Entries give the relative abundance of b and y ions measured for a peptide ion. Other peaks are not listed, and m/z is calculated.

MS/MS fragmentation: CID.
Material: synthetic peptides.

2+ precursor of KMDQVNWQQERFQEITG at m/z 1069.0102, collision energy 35
980.970;1000 b15++,
924.428;548 b14++,
1031.494;518 b16++,
859.907;246 b13++,
850.442;229 y7+,
1535.724;227 y12+,
1235.601;150 y10+,
1421.681;146 y11+,
1107.543;144 y9+,
1762.851;123 y14+,
979.484;122 y8+,
902.419;117 b7+,
375.170;96 b3+,
1287.579;91 b10+,
1443.680;76 b11+,
1030.477;76 b8+,
602.297;68 b5+,
1634.792;52 y13+,
1590.748;49 b12+,
716.340;44 b6+,
1158.536;38 b9+,
795.878;35 b12++,
722.344;34 b11++,
1004.963;32 y16++,
1877.878;29 y15+,
939.442;16 y15++,
503.228;14 b4+,
881.929;14 y14++,
694.341;14 y6+,
1718.807;11 b13+,
768.365;11 y12++,
644.293;10 b10++,
547.272;6 y5+,
711.344;6 y11++,
1847.849;5 b14+,
419.214;5 y4+,
490.246;4 y8++,
554.275;3 y9++,
618.304;2 y10++,
1960.933;1 b15+

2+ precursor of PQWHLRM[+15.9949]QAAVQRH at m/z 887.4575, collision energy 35
809.923;1000 b13++,
838.931;938 y13++,
1334.679;165 b11+,
681.379;164 y6+,
774.902;114 y12++,
956.473;103 y8+,
662.341;85 b5+,
405.222;85 y7++,
618.309;81 b10++,
1235.610;75 b10+,
539.305;66 y4+,
1462.737;55 b12+,
440.236;54 y3+,
1164.573;45 b9+,
549.257;28 b4+,
412.198;23 b3+,
312.178;21 y2+,
547.272;20 b8++,
483.242;15 b7++

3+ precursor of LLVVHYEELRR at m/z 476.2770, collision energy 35
600.828;1000 y9++,
551.294;270 y8++,
657.370;122 y10++,
501.759;108 y7++,
227.175;104 b2+,
433.230;38 y6++,
222.656;33 y3++,
326.244;28 b3+,
287.177;22 y4++,
444.304;16 y3+,
175.119;13 y1+,
626.856;11 b10++,
425.312;10 b4+,
725.434;8 b6+,
983.520;7 b8+,
562.371;7 b5+,
351.698;6 y5++,
363.221;5 b6++,
854.477;4 b7+,
702.389;4 y5+,
573.347;3 y4+,
331.220;3 y2+,
492.263;3 b8++,
166.114;1 y2++,
865.453;1 y6+

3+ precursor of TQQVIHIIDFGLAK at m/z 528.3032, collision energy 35
677.398;1000 y12++,
230.114;119 b2+,
563.835;109 y10++,
613.369;98 y11++,
763.435;96 y7+,
650.351;71 y6+,
535.324;68 y5+,
507.293;59 y9++,
354.195;45 b6++,
741.427;45 y13++,
876.519;43 y8+,
707.383;25 b6+,
410.737;24 b7++,
820.468;23 b7+,
457.241;22 b4+,
358.172;21 b3+,
570.325;18 b5+,
467.279;18 b8++,
1013.578;12 y9+,
388.255;10 y4+,
331.234;9 y3+,
626.838;8 b11++,
1126.662;7 y10+,
218.150;4 y2+,
382.221;3 y7++,
683.380;3 b12++,
598.327;3 b10++,
718.898;2 b13++,
268.166;1 y5++,
1252.668;1 b11+,
933.552;1 b8+,
1225.730;1 y11+,
1048.579;1 b9+,
194.631;1 y4++,
166.121;1 y3++,
1195.647;1 b10+,
524.793;1 b9++

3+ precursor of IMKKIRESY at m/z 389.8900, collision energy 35
527.789;1000 y8++,
462.269;507 y7++,
493.794;55 b8++,
795.436;50 y6+,
182.081;28 y1+,
667.341;26 y5+,
398.156;26 y3+,
398.222;26 y6++,
450.278;20 b7++,
245.132;20 b2+,
554.257;15 y4+,
269.113;11 y2+,
501.322;10 b4+,
373.227;5 b3+,
614.406;5 b5+,
334.174;5 y5++,
251.165;4 b4++,
923.531;1 y7+,
770.507;1 b6+,
187.117;1 b3++,
277.632;1 y4++

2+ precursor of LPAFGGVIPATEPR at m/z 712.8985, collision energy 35
670.352;1000 y6+,
996.547;530 y10+,
783.436;511 y7+,
656.356;364 y13++,
642.361;358 b7+,
755.445;297 b8+,
939.526;237 y9+,
1143.616;184 y11+,
1214.653;125 y12+,
272.172;114 y2+,
882.504;112 y8+,
1153.625;110 b12+,
401.214;109 y3+,
429.250;73 b4+,
543.293;51 b6+,
282.181;47 b3+,
486.271;39 b5+,
573.299;30 y5+,
502.262;27 y4+,
211.144;18 b2+,
1024.583;17 b11+,
923.535;14 b10+,
572.311;12 y11++,
852.498;8 b9+,
1311.706;8 y13+,
1250.678;7 b13+,
470.267;5 y9++,
392.222;2 y7++